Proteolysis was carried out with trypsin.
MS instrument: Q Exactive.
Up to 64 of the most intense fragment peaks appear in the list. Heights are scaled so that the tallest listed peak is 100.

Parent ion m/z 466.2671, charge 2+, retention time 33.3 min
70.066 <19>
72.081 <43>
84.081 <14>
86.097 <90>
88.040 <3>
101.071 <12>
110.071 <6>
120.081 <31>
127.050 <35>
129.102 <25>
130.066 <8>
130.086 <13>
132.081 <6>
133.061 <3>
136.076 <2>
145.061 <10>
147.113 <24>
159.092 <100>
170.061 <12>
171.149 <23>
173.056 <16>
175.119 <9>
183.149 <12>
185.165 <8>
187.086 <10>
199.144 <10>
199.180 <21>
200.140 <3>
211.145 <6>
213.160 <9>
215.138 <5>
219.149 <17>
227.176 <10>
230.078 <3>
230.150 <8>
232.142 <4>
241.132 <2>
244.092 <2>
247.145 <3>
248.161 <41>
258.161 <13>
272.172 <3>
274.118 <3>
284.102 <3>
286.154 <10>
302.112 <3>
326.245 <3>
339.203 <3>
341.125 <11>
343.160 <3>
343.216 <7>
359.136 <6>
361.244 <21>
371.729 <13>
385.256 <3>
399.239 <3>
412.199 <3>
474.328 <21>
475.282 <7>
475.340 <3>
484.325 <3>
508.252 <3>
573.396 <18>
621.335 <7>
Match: GDWVILTK (99%)
Mods: none
Molecular formula: C44H70N10O12
Mass error: +2.3 ppm
Explained intensity: 67%
Neutral mass: 930.520 Da
Order not fixed by the main ion series: G1-D2
Ion assignments: imm(V) (72.081); imm(K-NH3) (84.081); imm(L/I) (86.097); imm(D) (88.040); y1-H2O (129.102); y1-NH3 (130.086); a2 (145.061); y1 (147.113); imm(W) (159.092); b2 (173.056); internal VI-CO (185.165); internal IL-CO (199.180); internal VI (213.160); internal LT (215.138); internal IL (227.176); y2-H2O (230.150); y2 (248.161); internal WV-CO (258.161); internal DW-CO (274.118); internal WV (286.154); internal DW (302.112); internal VIL (326.245); b3-H2O (341.125); b3 (359.136); y3 (361.244); y6-NH3²⁺ (371.729); internal WVI (399.239); y4 (474.328); y5 (573.396)